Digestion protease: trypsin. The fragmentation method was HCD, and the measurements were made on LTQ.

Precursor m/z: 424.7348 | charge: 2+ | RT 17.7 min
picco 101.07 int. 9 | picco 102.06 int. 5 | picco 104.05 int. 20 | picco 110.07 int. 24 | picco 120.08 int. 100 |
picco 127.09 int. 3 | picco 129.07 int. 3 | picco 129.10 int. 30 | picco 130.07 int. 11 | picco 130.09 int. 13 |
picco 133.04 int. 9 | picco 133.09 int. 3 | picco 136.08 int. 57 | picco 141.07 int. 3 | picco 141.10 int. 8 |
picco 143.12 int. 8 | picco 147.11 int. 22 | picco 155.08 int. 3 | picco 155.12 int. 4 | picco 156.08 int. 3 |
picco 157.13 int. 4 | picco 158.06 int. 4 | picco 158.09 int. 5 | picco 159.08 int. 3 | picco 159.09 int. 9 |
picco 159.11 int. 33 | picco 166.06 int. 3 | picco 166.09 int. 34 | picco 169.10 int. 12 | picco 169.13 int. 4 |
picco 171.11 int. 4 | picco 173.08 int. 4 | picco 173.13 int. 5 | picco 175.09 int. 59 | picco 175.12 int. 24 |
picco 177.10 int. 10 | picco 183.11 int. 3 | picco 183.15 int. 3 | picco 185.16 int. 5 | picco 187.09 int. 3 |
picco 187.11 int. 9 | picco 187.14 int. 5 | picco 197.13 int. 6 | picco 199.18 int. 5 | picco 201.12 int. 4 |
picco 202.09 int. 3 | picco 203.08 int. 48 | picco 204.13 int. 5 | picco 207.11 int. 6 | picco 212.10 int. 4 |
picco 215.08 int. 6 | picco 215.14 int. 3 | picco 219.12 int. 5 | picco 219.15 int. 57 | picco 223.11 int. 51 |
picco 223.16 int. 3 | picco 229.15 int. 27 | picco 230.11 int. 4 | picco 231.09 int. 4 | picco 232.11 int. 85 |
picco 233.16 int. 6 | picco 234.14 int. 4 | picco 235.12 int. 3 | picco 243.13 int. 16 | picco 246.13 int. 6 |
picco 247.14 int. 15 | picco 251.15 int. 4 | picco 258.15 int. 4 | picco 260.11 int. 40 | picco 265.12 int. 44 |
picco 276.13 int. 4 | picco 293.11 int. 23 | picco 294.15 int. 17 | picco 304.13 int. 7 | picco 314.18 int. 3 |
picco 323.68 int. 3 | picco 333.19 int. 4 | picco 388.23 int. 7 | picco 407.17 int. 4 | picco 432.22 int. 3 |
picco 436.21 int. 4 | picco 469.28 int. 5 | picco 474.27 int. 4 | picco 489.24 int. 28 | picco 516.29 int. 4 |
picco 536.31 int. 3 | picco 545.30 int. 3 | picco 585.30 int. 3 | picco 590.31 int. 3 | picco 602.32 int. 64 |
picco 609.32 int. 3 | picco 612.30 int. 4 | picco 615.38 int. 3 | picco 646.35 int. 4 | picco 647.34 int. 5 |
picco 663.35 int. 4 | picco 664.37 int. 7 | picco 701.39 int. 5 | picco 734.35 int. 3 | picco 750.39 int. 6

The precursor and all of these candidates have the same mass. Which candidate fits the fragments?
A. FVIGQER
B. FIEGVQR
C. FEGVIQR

FVIGQER, choice A.

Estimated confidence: firm
Fragment ions:
mz,ion
101.07,immonium Q
102.06,immonium E
120.08,immonium F
158.09,y_1-17
175.12,y_1
219.15,a_2
247.14,b_2
432.22,y_3
489.24,y_4
545.30,b_5
585.30,y_5-17
602.32,y_5
701.39,y_6